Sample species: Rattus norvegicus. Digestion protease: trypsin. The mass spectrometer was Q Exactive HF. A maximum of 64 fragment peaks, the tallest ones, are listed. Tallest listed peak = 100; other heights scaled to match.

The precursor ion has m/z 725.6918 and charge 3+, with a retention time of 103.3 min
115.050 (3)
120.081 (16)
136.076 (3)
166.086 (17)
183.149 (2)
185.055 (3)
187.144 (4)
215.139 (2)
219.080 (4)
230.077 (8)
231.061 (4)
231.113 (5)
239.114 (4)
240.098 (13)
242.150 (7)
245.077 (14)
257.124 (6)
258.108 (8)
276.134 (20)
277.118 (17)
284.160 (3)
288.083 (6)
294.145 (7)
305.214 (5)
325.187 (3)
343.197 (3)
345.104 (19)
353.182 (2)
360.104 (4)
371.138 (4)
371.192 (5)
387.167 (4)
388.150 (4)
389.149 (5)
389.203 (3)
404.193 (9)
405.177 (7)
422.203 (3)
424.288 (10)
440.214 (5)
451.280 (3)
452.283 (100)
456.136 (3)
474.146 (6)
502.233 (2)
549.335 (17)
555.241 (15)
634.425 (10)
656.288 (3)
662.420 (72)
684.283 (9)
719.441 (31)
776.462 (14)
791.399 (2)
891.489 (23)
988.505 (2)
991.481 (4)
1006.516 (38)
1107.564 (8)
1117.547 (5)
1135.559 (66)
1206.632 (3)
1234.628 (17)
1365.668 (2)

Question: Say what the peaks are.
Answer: GG internal = 115.050; Imm-F = 120.081; y1 = 166.086; TL-28 internal = 187.144; TL internal = 215.139; MS internal = 219.080; GGD internal = 230.077; DD internal = 231.061; LQ internal = 242.150; DE internal = 245.077; QQ internal = 257.124; y2-18 = 276.134; y2-17 = 277.118; GDD internal = 288.083; y2 = 294.145; tag ion = 305.214; PLGG internal = 325.187; TLQ internal = 343.197; GGDD internal = 345.104; DDE internal = 360.104; SSTL internal = 389.203; y3-18 = 404.193; y3-17 = 405.177; y3 = 422.203; a1 = 424.288; PLGGD internal = 440.214; b1 = 452.283; b2 = 549.335; PLGGDD internal = 555.241; a3 = 634.425; b3 = 662.420; b4 = 719.441; b5 = 776.462; b6 = 891.489; b7-18 = 988.505; b7 = 1006.516; a8 = 1107.564; b8-18 = 1117.547; b8 = 1135.559; a9 = 1206.632; b9 = 1234.628; b10 = 1365.668

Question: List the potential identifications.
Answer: (tmtpro)-FPLGGDDEVMSSTLQQF
Confidence: 0.99

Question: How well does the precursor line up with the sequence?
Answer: The computed m/z is 725.6915; the error is therefore +0.4 ppm.

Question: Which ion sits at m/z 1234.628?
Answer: Ion b9 is the peak at m/z 1234.628: the first 9 residues (FPLGGDDEV), charge 1+.

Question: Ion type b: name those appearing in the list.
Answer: b1, b2, b3, b4, b5, b6, b7, b8, b9 and b10.